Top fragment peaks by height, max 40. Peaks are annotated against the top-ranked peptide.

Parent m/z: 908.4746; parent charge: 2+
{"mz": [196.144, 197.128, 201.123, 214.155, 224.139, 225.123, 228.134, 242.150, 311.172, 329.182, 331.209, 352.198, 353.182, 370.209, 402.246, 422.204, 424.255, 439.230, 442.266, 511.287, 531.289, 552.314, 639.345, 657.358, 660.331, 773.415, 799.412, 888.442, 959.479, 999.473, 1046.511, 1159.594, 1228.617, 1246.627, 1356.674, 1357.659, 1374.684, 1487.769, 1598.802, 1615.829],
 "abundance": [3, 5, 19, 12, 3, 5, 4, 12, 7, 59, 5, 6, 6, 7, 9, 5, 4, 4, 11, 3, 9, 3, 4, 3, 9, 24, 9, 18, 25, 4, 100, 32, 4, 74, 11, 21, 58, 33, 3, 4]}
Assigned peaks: b2 (201.123), internal-QI-CO (214.155), internal-VQ (228.134), internal-QI (242.150), b3-H2O (311.172), b3 (329.182), y3 (331.209), internal-QIQ (370.209), y4 (402.246), b4-H2O (424.255), b4 (442.266), y5 (531.289), b5-H2O (552.314), b6-H2O (639.345), b6 (657.358), y6 (660.331), y7 (773.415), y15-H2O++ (799.412), y8 (888.442), y9 (959.479), y10 (1046.511), y11 (1159.594), y12-H2O (1228.617), y12 (1246.627), y13-H2O (1356.674), y13-NH3 (1357.659), y13 (1374.684), y14 (1487.769), y15-NH3 (1598.802), y15 (1615.829)
Likeliest peptide: TVQIQSISADIEEAGVR (99%)
PTMs: none
Calculated monoisotopic mass: 1814.9374 Da
Share of listed intensity explained: 93%
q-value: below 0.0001
Taxon: Chaetomium thermophilum
Measured neutral mass: 1814.935 Da
Order not fixed by the main ion series: T1-V2, G15-R17

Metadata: This one is from Thermochaetoides thermophila. Enzyme: trypsin. Mass spectrometer: Orbitrap Fusion Lumos. Fragmentation method: HCD.